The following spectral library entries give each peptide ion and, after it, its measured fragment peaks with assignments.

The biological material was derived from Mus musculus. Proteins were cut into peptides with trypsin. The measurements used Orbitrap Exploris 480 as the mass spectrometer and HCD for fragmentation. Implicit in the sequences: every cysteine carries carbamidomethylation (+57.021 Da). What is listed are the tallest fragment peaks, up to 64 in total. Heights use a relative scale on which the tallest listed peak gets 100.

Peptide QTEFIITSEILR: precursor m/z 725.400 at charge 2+
110.071 52
120.081 75 Imm-F
129.102 100
130.086 14
136.076 51
143.118 15
147.113 24
155.081 16
157.134 32
159.091 19
171.112 12
173.128 23
175.119 35 y1
183.113 12
185.093 13
185.128 24
185.164 13
186.123 12
199.107 12
199.180 15
201.123 25
212.103 17 b2-H2O
226.119 11
227.102 16
228.135 18
229.116 13
230.114 12 b2
244.165 23
270.144 19
286.120 32
315.168 11
332.229 18
342.130 14 b3-NH3
351.205 11
357.196 30
385.190 78
456.264 15
484.259 68
488.215 14 b4-H2O
489.194 11 b4-NH3
513.288 15
612.358 25
617.366 12 y5
640.350 45
707.402 13
708.415 19
716.394 15 p-H2O^2
718.409 44 y6
722.432 11
728.409 14
831.494 65 y7
835.518 11
875.449 11
906.559 15
944.581 32 y8
1020.595 12
1021.594 27
1048.547 14
1090.556 12
1091.649 28 y9
1135.634 11
1220.688 24 y10
1248.700 15
1335.729 21
Confidence: very strong, 99%

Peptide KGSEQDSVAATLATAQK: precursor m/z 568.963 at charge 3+
110.071 12
115.086 6
127.086 19
129.102 31 y1-H2O
130.086 7 y1-NH3
136.075 19
143.118 40
145.097 6
147.112 14 y1
155.081 17
171.112 32
173.092 10
175.119 13
187.144 13
197.128 7
215.139 7
226.118 17 internal AAT-H2O
235.118 7
242.150 9 internal VAA
244.129 7 internal AAT
254.149 6
257.160 7 y2-H2O
258.143 15 y2-NH3
268.165 6
275.170 10 y2
298.678 7
299.172 6
346.208 14 y3
366.662 6 b7^2
372.180 20
402.200 6 b4
420.705 99
442.240 20
447.256 25 y4
472.252 6
500.283 6 y5-H2O
511.292 6
518.292 50 y5
551.294 6
596.351 36
630.301 12
631.377 27 y6
645.283 19 b6
714.298 25 b7-H2O
732.311 35 b7
732.436 15
733.292 10
743.349 100
764.430 9
785.465 7
803.472 17
813.371 10 b8-H2O
831.382 45 b8
840.401 56
856.486 10 y9-H2O
865.453 9
874.499 18 y9
893.471 11
897.423 50
902.420 26 b9
968.460 34
973.454 11 b10
1056.494 12 b11-H2O
1074.503 6 b11
Confidence: very strong, 99%

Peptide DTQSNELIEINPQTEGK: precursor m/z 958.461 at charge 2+
129.102 7 y1-H2O
169.097 8
169.133 9
189.087 6 a2
197.128 9
199.071 20 b2-H2O
204.134 14 y2
215.138 5 internal EL-CO
216.097 17
217.080 6 b2
226.119 8 internal PQ
230.113 8 internal TQ
240.134 5
243.133 5 internal EL
244.093 6 internal NE
268.165 7
298.140 10
315.166 7 y3-H2O
327.130 14 b3-H2O
327.168 5 internal PQT
331.124 10 internal SNE
333.175 7 y3
345.139 7 b3
357.176 9 internal NEL
385.255 5
399.185 12
414.161 8 b4-H2O
432.172 8 b4
434.224 24 y4
442.155 7
444.208 7 internal SNEL
456.209 9 internal PQTE
528.203 5 b5-H2O
545.256 5 y5-NH3
562.282 5 y5
624.301 5
640.214 6
641.327 11 y6-H2O
657.242 9 b6-H2O
658.231 14 b6-NH3
659.336 100 y6
675.256 25 b6
743.318 5
753.304 7
755.370 6 y7-H2O
756.354 9 y7-NH3
770.334 6 b7-H2O
771.316 10 b7-NH3
773.378 52 y7
783.351 6
788.339 9 b7
802.411 21
873.446 7
886.462 23 y8
997.494 9 y9-H2O
998.479 8 y9-NH3
1015.504 55 y9
1041.539 32
1112.578 11
1128.588 39 y10
1241.671 21 y11
1308.698 17
1370.715 6 y12
1572.798 5
Confidence: very strong, 99%

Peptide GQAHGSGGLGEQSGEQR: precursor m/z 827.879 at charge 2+
110.071 42 Imm-H
140.179 4
140.291 2
150.066 2
169.061 4 b2-NH3
175.119 8 y1
181.108 11 internal AH-CO
186.087 17 b2
192.077 2
195.088 10 internal HG
209.103 12 internal AH
217.129 8
257.124 5 b3
266.124 4 internal AHG
282.120 3 internal HGS
286.150 2 y2-NH3
303.177 19 y2
349.161 5
366.188 23 a4
394.183 24 b4
423.209 5 a5
451.204 13 b5
489.239 5 y4
509.242 2
510.243 5 a6
520.224 2 b6-H2O
538.236 11 b6
576.273 10 y5
577.261 3
595.258 5 b7
652.277 5 b8
687.303 3 y6-NH3
690.816 10 y14-H2O^2
699.821 60 y14^2
704.331 13 y6
717.821 13
726.334 4 y15-H2O^2
735.338 19 y15^2
737.370 4 a9
765.363 7 b9
790.858 3 y16-NH3^2
801.858 3
804.848 2
809.874 3
810.362 9
818.873 17 p-H2O^2
819.372 19 p-NH3^2
822.386 3 b10
833.374 5 y7
890.394 25 y8
951.430 5 b11
1003.479 8 y9
1060.500 13 y10
1079.489 4 b12
1096.462 2
1117.522 30 y11
1186.543 4 y12-H2O
1204.555 34 y12
1243.570 5 y13-H2O
1244.554 5 y13-NH3
1261.575 100 y13
1352.579 4 b15
1398.635 14 y14
1469.674 5 y15
Confidence: very strong, 99%